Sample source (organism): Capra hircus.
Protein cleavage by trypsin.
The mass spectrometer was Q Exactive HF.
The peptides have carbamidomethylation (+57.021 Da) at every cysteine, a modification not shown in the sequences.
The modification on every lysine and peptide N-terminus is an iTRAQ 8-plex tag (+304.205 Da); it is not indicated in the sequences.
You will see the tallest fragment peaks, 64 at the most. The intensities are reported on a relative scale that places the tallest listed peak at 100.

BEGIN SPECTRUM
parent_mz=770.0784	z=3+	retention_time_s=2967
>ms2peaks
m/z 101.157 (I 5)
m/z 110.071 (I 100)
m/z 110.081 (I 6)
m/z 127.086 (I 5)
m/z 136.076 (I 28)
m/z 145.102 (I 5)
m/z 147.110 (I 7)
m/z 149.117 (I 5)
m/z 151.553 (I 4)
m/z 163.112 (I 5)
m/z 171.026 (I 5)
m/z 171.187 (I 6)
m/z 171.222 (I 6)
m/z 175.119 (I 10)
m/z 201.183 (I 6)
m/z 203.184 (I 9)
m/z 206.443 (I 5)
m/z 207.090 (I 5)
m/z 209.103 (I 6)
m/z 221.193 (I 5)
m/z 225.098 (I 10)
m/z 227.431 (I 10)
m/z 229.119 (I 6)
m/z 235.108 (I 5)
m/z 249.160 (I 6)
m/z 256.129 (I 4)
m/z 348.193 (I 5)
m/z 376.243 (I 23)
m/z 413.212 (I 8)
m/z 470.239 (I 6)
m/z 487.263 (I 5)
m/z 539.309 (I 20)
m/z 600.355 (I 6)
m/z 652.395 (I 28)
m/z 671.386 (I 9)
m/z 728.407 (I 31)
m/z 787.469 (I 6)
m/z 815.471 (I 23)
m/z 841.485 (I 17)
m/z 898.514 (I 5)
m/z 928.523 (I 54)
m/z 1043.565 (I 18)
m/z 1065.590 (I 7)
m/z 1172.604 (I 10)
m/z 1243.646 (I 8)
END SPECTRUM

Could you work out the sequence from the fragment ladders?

Precursor m/z 770.0784 at 3+ works out to 2307.213 Da neutral mass.

Reading the y ions from the C-terminus, with water plus a proton (19.018) as the start:
y1 175.119: +156.101 = R
y ion 487.263: +312.144 = residues left unassigned
y ion 600.355: +113.092 = L/I
y ion 671.386: +71.031 = A
y ion 728.407: +57.021 = G
y ion 841.485: +113.078 = L/I
y ion 928.523: +87.038 = S
y ion 1065.590: +137.067 = H
The last y ion falls 1242.63 short of MH+, which corresponds to residues left unassigned

Reading the b ions from the N-terminus, with a proton (1.007) as the start:
b1 376.243: +375.236 = A with the terminal +304.21
b2 539.309: +163.066 = Y
b3 652.395: +113.086 = L/I
b4 815.471: +163.076 = Y
b6 1043.565: +228.094 = a gap, perhaps D + L/I, or E + V, or M + P, or N + N
b7 1172.604: +129.039 = E
b8 1243.646: +71.042 = A

Partial sequence: AYLY(228.094 Da)EAHSLGAL(312.144 Da)R. Leu and Ile weigh the same, so both are written L.

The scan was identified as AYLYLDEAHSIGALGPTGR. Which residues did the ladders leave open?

228.094 = LD (calculated 228.111)
312.144 = GPTG (calculated 312.143)
Its calculated mass is 2307.217 Da, and the precursor gives 2307.213.

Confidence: 99%
Matched peaks: 175.119 = y1 +R; 487.263 = y5; 600.355 = y6 +L; 671.386 = y7 +A; 728.407 = y8 +G; 841.485 = y9 +I; 928.523 = y10 +S; 1065.590 = y11 +H; 376.243 = b1 +A; 539.309 = b2 +Y; 652.395 = b3 +L; 815.471 = b4 +Y; 1043.565 = b6 +LD; 1172.604 = b7 +E; 1243.646 = b8 +A; 413.212 = y4-NH3; 470.239 = y5-NH3; 787.469 = a4; 207.090 = HS-H2O internal; 209.103 = AH internal; 225.098 = HS internal; 229.119 = LD internal; 256.129 = GPT internal; 110.071 = H immonium; 136.076 = Y immonium